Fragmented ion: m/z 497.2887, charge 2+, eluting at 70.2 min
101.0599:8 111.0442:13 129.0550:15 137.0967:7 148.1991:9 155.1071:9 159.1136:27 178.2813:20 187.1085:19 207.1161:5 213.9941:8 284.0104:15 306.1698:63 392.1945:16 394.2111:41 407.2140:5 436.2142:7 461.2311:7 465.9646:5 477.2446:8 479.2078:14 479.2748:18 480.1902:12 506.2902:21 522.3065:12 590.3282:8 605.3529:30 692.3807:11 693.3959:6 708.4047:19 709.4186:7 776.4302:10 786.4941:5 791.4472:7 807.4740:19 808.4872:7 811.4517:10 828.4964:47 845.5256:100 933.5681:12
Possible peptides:
  SVVSVISRF, confident, 99%
Formula: C45H76N12O13 | Share of listed intensity explained: 64% | Bonds covered: 6 of 8 | Order not fixed by the main ion series: S1-V2, I6-S7
Peak annotations:
522.31 y4
708.40 y6
807.47 y7
306.17 z2
506.29 z4
605.35 z5
692.38 z6
791.45 z7
187.11 b2
828.50 b8
845.53 c8
392.19 y3-NH3
394.21 z3+H
693.40 z6+H
159.11 a2

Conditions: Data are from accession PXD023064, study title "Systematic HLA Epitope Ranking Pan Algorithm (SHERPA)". The material is from Homo sapiens. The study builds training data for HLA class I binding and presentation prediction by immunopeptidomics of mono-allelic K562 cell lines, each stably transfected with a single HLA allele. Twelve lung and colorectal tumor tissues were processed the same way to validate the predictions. The spectra come from peptides that were not subjected to protease digestion. Fragment spectra were generated by EThcD and measured on Orbitrap Fusion Lumos.